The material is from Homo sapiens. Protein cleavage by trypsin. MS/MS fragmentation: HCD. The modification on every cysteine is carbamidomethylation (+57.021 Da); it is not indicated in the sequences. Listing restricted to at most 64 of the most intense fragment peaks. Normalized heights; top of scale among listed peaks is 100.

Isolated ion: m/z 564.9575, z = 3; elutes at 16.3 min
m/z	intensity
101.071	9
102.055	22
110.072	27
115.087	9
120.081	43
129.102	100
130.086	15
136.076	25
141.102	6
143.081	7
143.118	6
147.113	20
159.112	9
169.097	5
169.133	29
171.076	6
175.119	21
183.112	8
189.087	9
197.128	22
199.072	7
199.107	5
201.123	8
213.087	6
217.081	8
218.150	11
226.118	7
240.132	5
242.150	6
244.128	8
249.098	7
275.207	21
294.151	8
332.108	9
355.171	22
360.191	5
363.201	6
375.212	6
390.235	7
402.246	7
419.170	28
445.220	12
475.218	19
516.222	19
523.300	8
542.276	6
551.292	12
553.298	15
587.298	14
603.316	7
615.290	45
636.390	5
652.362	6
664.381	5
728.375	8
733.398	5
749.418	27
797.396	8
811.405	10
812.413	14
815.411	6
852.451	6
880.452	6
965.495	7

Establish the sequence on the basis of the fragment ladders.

The precursor is at m/z 564.9575, its charge is 3+, and its neutral mass is 1691.851 Da.

y series, C-terminal residue first, counted from water plus a proton (19.018):
y1 147.113: +128.095 = K
y2 275.207: +128.094 = K
y3 390.235: +115.028 = D
y4 553.298: +163.063 = Y
y5 652.362: +99.064 = V
y6 749.418: +97.056 = P
y8 965.495: +216.077 = a gap (could be D + T, or E + S, in either order)
From the last y ion to the intact peptide (MH+): 727.36 = a gap, not read here

Series: b; read from: N-terminus; start: a proton (1.007):
b ion 419.170: +418.163 = a gap, not read here
b ion 516.222: +97.052 = P
b ion 615.290: +99.068 = V
b ion 728.375: +113.085 = L/I
b ion 815.411: +87.036 = S

Between the cleavages of b 815.411 and y 749.418, by the precursor mass: 129.04 = E

The steps fix <gap 418.163>PVLSEPVYDKK, where a mass stands for residues that they leave open. I and L are not distinguished.

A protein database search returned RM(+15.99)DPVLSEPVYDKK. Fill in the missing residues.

RM(+15.99)D weighs 418.163, for the gap of 418.163.
Its calculated mass is 1691.855 Da, and the precursor gives 1691.851.

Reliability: almost certain, 99%
Labelled peaks:
- 129.102: y1-H2O
- 615.290: b5
- 419.170: b3
- 749.418: y6
- 136.076: imm Y
- 102.055: imm E
- 355.171: b3-CH4SO
- 275.207: y2
- 147.113: y1
- 516.222: b4
- 475.218: internal-PVYD
- 130.086: y1-NH3
- 553.298: y4
- 587.298: a5
- 551.292: b5-CH4SO
- 797.396: b7-H2O
- 728.375: b6
- 965.495: y8
- 390.235: y3
- 603.316: internal-PVYDK
- 375.212: y6++
- 880.452: b8-CH4SO
- 815.411: b7
- 652.362: y5
- 664.381: b6-CH4SO
- 360.191: internal-PVY